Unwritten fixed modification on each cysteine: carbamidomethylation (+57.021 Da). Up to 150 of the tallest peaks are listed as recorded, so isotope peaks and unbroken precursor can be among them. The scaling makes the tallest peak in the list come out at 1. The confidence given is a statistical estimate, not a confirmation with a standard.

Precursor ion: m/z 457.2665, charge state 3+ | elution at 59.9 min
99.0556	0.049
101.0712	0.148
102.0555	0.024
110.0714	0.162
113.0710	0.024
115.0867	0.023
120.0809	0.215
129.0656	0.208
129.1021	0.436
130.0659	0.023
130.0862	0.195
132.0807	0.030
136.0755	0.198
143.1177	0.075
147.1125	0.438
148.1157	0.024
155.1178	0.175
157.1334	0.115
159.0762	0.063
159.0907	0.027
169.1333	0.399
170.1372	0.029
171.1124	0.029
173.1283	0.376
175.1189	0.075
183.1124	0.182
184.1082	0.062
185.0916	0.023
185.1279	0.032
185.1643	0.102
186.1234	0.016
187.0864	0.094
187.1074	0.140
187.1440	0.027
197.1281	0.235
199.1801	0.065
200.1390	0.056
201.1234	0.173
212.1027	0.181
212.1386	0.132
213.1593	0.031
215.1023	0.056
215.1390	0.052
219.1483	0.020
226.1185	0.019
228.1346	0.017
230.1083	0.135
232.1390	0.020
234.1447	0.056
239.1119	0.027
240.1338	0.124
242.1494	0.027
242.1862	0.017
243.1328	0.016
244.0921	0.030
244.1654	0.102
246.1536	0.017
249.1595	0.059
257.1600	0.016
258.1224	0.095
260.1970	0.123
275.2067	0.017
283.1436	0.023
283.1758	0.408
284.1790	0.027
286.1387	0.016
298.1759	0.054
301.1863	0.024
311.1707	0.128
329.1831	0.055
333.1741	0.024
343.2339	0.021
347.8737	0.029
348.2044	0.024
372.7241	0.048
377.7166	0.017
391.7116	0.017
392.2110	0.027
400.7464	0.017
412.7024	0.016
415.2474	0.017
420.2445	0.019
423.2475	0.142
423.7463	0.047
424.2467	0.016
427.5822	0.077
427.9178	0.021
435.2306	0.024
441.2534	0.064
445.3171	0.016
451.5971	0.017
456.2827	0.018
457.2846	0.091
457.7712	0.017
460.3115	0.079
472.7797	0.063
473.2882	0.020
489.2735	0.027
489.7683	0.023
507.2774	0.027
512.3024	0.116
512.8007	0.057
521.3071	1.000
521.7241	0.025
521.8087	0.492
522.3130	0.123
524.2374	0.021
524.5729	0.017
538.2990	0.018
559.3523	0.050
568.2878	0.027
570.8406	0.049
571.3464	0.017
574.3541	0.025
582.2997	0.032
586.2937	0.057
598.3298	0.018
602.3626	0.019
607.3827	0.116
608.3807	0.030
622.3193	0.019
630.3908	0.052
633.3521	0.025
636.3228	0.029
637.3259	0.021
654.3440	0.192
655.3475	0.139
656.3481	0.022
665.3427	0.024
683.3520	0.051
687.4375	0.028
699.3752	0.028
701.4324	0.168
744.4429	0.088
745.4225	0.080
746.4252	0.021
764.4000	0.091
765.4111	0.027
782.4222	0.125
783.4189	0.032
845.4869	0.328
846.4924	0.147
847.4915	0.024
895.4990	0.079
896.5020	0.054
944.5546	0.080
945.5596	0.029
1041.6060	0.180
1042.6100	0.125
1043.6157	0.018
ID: AGTVPVTHFTVIK 99%
Calculated monoisotopic mass: 1368.7765 Da
Error: +0.8 ppm
Intensity explained: 47%
Measured neutral mass: 1368.778 Da
Residues whose order the peaks leave open: A1-G2, T10-V11
Ions assigned: [(101.07, "a2"), (110.07, "Imm-H"), (120.08, "Imm-F"), (129.07, "b2"), (129.10, "y1-H2O"), (130.09, "y1-NH3"), (147.11, "y1"), (148.12, "y1 isotope"), (212.10, "b3-H2O"), (242.19, "y2-H2O"), (260.20, "y2"), (298.18, "int TVP"), (301.19, "a4"), (311.17, "b4-H2O"), (329.18, "b4"), (372.72, "y6²⁺"), (423.25, "y7²⁺"), (423.75, "y7²⁺ isotope"), (424.25, "y7²⁺ 2nd isotope"), (460.31, "y4"), (472.78, "y8²⁺"), (512.30, "y9-H2O²⁺"), (512.80, "y9-H2O²⁺ isotope"), (521.31, "y9²⁺"), (521.81, "y9²⁺ isotope"), (522.31, "y9²⁺ 2nd isotope"), (570.84, "y10²⁺"), (571.35, "y10²⁺ isotope"), (582.30, "int PVTHF"), (607.38, "y5"), (608.38, "y5 isotope"), (683.35, "int PVTHFT"), (744.44, "y6"), (845.49, "y7"), (846.49, "y7 isotope"), (847.49, "y7 2nd isotope"), (944.55, "y8"), (945.56, "y8 isotope"), (1041.61, "y9"), (1042.61, "y9 isotope"), (1043.62, "y9 2nd isotope")]

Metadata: The proteins had been digested by trypsin.